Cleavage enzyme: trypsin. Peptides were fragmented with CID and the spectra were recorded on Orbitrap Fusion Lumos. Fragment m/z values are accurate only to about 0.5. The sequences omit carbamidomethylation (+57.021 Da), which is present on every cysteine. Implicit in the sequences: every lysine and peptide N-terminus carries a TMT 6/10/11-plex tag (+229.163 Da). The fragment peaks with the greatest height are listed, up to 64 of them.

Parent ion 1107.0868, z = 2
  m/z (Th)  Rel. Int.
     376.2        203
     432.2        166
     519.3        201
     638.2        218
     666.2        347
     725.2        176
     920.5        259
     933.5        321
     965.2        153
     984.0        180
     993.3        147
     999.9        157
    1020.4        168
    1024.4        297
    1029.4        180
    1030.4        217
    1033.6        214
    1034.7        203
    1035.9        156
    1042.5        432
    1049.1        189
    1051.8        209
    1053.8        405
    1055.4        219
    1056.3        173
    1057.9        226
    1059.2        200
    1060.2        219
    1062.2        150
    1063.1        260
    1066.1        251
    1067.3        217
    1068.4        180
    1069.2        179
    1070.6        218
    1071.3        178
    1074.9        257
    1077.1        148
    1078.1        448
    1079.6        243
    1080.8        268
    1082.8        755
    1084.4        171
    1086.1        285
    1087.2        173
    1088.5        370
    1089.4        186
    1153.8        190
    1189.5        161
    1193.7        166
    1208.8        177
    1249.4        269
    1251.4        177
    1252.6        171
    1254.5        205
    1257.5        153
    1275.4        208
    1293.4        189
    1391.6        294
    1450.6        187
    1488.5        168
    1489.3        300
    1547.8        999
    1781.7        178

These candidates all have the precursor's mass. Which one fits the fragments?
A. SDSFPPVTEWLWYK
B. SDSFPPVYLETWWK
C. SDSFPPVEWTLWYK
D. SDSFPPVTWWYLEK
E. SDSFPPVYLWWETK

Result: A, SDSFPPVTEWLWYK.

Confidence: 99%
Labelled peaks: y1 (376.2), b2 (432.2), b3 (519.3), a4 (638.2), b4 (666.2), y3 (725.2), y5 (1024.4), b8-H2O (1042.5), b9 (1189.5), y7 (1254.5), y9 (1450.6), b11 (1488.5), y10 (1547.8), y12 (1781.7)